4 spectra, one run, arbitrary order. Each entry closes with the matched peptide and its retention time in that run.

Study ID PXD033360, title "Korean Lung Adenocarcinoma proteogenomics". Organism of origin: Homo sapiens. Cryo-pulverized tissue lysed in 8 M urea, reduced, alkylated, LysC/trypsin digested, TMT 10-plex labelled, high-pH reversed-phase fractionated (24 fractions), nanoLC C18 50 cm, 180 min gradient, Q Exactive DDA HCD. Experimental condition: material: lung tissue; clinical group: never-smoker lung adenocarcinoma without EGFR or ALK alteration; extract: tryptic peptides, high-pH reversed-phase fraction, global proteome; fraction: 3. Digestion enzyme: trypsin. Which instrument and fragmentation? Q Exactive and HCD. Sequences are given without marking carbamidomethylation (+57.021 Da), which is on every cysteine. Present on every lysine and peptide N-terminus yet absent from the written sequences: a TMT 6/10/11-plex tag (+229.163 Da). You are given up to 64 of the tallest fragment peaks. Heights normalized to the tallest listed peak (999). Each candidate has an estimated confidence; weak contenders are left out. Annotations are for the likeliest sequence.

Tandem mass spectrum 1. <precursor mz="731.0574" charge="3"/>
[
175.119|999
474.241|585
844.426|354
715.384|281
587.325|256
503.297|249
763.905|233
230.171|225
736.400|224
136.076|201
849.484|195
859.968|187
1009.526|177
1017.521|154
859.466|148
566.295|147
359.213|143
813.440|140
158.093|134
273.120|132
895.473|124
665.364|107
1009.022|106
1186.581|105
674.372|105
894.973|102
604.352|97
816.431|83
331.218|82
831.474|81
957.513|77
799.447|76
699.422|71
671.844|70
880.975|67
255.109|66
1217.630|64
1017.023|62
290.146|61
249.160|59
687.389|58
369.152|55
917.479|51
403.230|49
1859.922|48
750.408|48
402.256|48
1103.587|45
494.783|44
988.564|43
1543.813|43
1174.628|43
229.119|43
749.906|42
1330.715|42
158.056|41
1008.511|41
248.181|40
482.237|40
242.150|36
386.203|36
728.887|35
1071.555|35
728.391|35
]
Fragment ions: 136.076 is imm(Y) | 158.093 is y(1)-NH3 | 175.119 is y(1) | 229.119 is internal DL | 230.171 is intact tag | 242.150 is internal LQ | 273.120 is y(2)-NH3 | 290.146 is y(2) | 331.218 is a(1) | 359.213 is b(1) | 386.203 is y(3)-NH3 | 403.230 is y(3) | 474.241 is b(2) | 494.783 is y(8)-NH3 2+ | 503.297 is y(8) 2+ | 566.295 is y(4) | 587.325 is b(3) | 665.364 is y(5) | 671.844 is b(9) 2+ | 674.372 is y(11) 2+ | 687.389 is a(4) | 715.384 is b(4) | 728.391 is b(10) 2+ | 728.887 is b(10) 2+ M+1 | 736.400 is y(6) | 763.905 is b(11) 2+ | 813.440 is b(12) 2+ | 816.431 is a(5) | 831.474 is y(7)-H2O | 844.426 is b(5) | 849.484 is y(7) | 859.466 is y(14) 2+ | 859.968 is y(14) 2+ M+1 | 894.973 is b(13) 2+ | 895.473 is b(13) 2+ M+1 | 957.513 is b(6) | 988.564 is y(8)-NH3 | 1009.022 is b(15) 2+ | 1009.526 is b(15) 2+ M+1 | 1071.555 is b(7) | 1103.587 is y(9)-NH3 | 1186.581 is b(8) | 1217.630 is y(10)-NH3 | 1330.715 is y(11)-NH3
Sequence: EDLQELNDRLAVYIDR
Match probability: 99%
Elution time: 156.9 minutes

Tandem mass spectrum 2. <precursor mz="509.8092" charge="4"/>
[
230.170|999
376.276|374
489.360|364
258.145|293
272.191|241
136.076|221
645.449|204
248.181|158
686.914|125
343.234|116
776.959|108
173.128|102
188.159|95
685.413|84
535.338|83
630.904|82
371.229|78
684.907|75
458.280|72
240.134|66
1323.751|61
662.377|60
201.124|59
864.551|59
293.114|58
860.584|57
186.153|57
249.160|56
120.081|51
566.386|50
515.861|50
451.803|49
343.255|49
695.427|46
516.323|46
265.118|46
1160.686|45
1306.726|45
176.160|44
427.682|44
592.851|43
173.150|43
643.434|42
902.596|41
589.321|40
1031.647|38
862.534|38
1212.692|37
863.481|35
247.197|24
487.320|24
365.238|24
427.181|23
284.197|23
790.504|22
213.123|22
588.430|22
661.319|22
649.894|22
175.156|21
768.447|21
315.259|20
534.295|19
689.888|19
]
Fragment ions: 136.076 is imm(Y) | 230.170 is intact tag | 240.134 is internal SGL-H2O | 258.145 is internal SGL | 284.197 is internal GLI | 315.259 is a(1) | 343.255 is b(1) | 371.229 is internal SGLI | 376.276 is y(1) | 451.803 is y(6) 2+ | 489.360 is y(2) | 516.323 is y(7) 2+ | 588.430 is y(3) | 645.449 is y(4) | 662.377 is y(9) 2+ | 902.596 is y(6) | 1031.647 is y(7) | 1160.686 is y(8) | 1306.726 is y(9)-NH3 | 1323.751 is y(9)
Sequence: ISGLIYEETRGVLK
Match probability: 99%
Elution time: 126.5 minutes

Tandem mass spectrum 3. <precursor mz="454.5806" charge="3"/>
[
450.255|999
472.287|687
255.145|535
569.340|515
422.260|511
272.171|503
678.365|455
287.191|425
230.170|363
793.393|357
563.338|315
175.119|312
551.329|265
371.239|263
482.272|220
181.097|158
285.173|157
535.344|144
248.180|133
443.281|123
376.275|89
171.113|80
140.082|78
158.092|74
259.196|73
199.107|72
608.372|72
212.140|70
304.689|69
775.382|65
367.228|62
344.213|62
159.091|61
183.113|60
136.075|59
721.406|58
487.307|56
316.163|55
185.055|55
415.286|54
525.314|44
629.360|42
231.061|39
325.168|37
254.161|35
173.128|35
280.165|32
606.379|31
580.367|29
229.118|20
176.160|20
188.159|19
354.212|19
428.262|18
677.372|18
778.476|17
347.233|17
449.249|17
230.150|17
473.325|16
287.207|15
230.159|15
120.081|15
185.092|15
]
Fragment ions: 136.075 is imm(Y) | 158.092 is y(1)-NH3 | 171.113 is internal PT-CO | 175.119 is y(1) | 181.097 is internal PT-H2O | 199.107 is internal PT | 229.118 is internal LD | 230.170 is intact tag | 231.061 is internal DD | 254.161 is y(2)-H2O | 255.145 is y(2)-NH3 | 259.196 is a(1) | 272.171 is y(2) | 285.173 is y(5) 2+ | 287.191 is b(1) | 354.212 is y(3)-NH3 | 371.239 is y(3) | 422.260 is a(2) | 450.255 is b(2) | 472.287 is y(4) | 535.344 is a(3) | 551.329 is y(5)-H2O | 563.338 is b(3) | 569.340 is y(5) | 678.365 is b(4) | 775.382 is b(5)-H2O | 793.393 is b(5)
Sequence: GYLDDPTVPR
Match probability: 99%
Elution time: 118.3 minutes

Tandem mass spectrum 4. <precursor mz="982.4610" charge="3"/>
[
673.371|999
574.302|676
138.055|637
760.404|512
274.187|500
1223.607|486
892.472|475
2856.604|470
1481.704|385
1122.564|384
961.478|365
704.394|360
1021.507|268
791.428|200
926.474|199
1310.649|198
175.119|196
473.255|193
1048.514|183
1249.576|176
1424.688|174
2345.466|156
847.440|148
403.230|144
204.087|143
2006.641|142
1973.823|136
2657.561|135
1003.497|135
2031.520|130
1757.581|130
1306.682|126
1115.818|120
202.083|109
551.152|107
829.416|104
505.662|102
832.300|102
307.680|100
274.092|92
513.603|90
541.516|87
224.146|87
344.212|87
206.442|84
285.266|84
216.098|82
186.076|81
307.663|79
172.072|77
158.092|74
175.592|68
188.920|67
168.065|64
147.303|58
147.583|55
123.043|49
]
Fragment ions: 158.092 is y(1)-NH3 | 172.072 is internal GN | 175.119 is y(1) | 202.083 is internal SN | 216.098 is internal NT | 274.187 is y(2) | 344.212 is b(1) | 403.230 is y(3) | 473.255 is b(2) | 574.302 is b(3) | 673.371 is b(4) | 704.394 is y(6) | 760.404 is b(5) | 791.428 is y(7) | 847.440 is b(6) | 892.472 is y(8) | 961.478 is b(7) | 1003.497 is y(9)-H2O | 1021.507 is y(9) | 1048.514 is b(8) | 1122.564 is y(10) | 1223.607 is y(11) | 1249.576 is b(10) | 1310.649 is y(12) | 1424.688 is y(13) | 1481.704 is y(14)
Sequence: NETVSSNSSNNTGNSTTETSSTLEVR
Match probability: 99%
Elution time: 96.8 minutes